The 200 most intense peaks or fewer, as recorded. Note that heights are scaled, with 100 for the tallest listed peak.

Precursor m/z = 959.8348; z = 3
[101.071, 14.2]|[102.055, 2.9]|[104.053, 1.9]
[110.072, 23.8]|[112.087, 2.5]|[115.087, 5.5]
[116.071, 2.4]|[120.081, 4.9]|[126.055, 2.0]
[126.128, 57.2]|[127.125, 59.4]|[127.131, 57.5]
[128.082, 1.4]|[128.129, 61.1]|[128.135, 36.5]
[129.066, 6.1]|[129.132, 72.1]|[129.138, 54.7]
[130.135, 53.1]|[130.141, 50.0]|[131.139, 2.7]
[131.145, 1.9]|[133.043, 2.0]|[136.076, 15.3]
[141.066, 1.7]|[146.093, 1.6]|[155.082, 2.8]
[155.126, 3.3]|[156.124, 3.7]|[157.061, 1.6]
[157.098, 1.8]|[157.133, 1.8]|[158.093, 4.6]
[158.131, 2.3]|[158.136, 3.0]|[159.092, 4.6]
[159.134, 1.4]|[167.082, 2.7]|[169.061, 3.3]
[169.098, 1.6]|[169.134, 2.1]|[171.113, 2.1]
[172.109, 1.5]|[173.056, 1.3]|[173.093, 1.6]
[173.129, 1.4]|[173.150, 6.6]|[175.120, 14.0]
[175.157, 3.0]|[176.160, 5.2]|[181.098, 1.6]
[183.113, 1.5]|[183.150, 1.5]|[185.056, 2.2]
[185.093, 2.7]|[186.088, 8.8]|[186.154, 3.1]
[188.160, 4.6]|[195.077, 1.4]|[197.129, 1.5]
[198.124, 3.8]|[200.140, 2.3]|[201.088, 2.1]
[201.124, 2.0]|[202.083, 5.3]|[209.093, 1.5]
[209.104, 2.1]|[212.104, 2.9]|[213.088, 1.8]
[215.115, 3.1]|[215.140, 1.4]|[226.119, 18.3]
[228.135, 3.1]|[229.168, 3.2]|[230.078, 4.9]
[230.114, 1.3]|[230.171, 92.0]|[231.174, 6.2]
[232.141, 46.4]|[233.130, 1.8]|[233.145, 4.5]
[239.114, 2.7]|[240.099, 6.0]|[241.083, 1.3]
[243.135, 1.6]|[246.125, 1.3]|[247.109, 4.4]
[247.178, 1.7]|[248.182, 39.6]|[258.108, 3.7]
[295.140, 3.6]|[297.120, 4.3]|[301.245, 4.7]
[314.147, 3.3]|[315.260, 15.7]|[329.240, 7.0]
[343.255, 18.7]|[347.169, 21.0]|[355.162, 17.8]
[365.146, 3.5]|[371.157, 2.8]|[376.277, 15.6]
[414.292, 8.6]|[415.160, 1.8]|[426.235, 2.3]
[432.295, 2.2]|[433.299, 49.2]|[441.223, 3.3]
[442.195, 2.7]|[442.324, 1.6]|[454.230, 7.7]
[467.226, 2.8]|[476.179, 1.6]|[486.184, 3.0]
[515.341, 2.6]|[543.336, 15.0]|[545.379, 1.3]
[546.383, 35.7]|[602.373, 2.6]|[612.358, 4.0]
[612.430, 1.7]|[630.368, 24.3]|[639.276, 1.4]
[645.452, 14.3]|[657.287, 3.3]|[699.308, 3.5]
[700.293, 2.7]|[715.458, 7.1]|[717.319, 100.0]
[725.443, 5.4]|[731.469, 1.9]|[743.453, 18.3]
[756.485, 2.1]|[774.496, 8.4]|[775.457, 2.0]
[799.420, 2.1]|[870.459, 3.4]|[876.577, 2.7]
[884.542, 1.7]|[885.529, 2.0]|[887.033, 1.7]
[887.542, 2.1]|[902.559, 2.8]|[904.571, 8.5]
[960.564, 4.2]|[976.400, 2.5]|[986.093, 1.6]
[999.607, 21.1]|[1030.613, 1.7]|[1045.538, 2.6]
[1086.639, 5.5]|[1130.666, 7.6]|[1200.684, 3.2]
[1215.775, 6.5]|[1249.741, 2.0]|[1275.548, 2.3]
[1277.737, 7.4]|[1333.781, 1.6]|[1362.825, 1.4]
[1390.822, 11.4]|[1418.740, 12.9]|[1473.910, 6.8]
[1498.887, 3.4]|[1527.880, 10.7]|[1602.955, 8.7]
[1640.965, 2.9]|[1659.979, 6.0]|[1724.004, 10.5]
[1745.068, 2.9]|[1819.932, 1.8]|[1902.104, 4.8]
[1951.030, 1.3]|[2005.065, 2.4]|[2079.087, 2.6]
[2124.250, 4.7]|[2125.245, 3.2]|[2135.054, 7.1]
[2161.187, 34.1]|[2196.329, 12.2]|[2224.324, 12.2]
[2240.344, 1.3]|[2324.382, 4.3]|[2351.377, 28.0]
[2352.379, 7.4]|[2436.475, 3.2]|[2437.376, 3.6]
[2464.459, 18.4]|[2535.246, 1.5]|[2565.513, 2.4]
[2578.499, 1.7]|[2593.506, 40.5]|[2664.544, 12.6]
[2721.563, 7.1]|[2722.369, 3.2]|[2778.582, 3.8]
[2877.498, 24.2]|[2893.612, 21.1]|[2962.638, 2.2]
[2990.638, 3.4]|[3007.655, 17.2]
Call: [+229.1629]-IAESIPYLK[+229.1629]EGIESGDPGTDDGR
Match probability: 0.99
Other contenders: none found
PTMs: a TMT 6/10/11-plex tag on the N-terminus and a TMT 6/10/11-plex tag on K9
Elemental formula: C119[13C]8H203N29[15N]2O44
Cleavages seen: 14 of 22
Taxon: Homo sapiens
Measured neutral mass: 2876.483 Da
Order not fixed by the main ion series: P6-K9, S14-D16, P17-D20
Explained peaks:
102.055  imm. E
112.087  imm. R-NH3
126.128  reporter ion
127.125  reporter ion
127.131  reporter ion
128.129  reporter ion
128.135  reporter ion
129.132  reporter ion
129.138  reporter ion
130.135  reporter ion
130.141  reporter ion
131.139  reporter ion
131.145  reporter ion
136.076  imm. Y
158.093  y1-NH3
175.120  y1
215.115  y2-NH3
230.171  whole tag
231.174  whole tag iso1
232.141  y2
233.145  y2 iso1
315.260  a1
343.255  b1
347.169  y3
371.157  int. DPGT
414.292  b2
486.184  int. PGTDD
515.341  a3
543.336  b3
602.373  a4
612.358  b4-H2O
630.368  b4
699.308  y7-H2O
700.293  y7-NH3
715.458  a5
717.319  y7
725.443  b5-H2O
731.469  int. PYLK[+229.1629]
743.453  b5
887.033  b12²⁺
887.542  b12²⁺ iso1
976.400  y10
1275.548  y13
1473.910  b9
1602.955  b10
1659.979  b11
1902.104  b13
2135.054  y18
2161.187  b16
2535.246  y22
2877.498  p

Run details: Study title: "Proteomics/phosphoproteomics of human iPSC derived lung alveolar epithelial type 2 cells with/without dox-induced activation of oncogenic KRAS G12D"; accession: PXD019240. Derived from Homo sapiens. The peptides come from proteins digested with trypsin. Instrument: Q Exactive HF-X. Charge deconvolution was applied to those fragments whose charge was readable.